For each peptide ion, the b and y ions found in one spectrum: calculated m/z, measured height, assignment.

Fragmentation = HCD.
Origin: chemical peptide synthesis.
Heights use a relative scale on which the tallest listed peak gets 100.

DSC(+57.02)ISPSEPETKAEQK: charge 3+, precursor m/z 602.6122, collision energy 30
147.113 <5> = y1
203.066 <8> = b2
275.171 <5> = y2
363.097 <26> = b3
404.214 <1> = y3
465.748 <16> = y8++
475.251 <4> = y4
476.181 <4> = b4
530.269 <3> = y9++
563.213 <4> = b5
573.786 <7> = y10++
622.312 <84> = y11++
665.828 <100> = y12++
704.394 <4> = y6
802.385 <10> = y14++
833.436 <1> = y7
930.489 <42> = y8
1059.532 <4> = y9
1146.564 <6> = y10
1243.616 <4> = y11
1330.649 <2> = y12

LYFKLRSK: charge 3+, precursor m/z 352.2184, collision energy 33
147.113 <24> = y1
234.145 <5> = y2
252.169 <2> = y4++
277.155 <2> = b2
316.216 <9> = y5++
389.750 <18> = y6++
390.246 <18> = y3
471.282 <6> = y7++
503.330 <100> = y4
631.425 <77> = y5
778.493 <29> = y6

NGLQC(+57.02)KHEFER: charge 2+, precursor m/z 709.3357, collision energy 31
172.072 <43> = b2
175.119 <38> = y1
285.156 <49> = b3
304.162 <6> = y2
413.214 <30> = b4
451.230 <26> = y3
503.232 <8> = y7++
567.261 <10> = y8++
580.273 <37> = y4
623.803 <25> = y9++
652.314 <43> = y10++
717.331 <100> = y5
845.426 <45> = y6
1005.457 <82> = y7
1133.516 <59> = y8

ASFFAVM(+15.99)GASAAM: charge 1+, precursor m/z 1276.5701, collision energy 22
524.250 <8> = b5
623.319 <24> = b6
654.259 <56> = y7
753.327 <30> = y8
770.354 <36> = b7
824.364 <10> = y9
827.376 <31> = b8
898.413 <94> = b9
971.432 <11> = y10
985.445 <41> = b10
1056.482 <54> = b11
1118.501 <7> = y11
1127.519 <100> = b12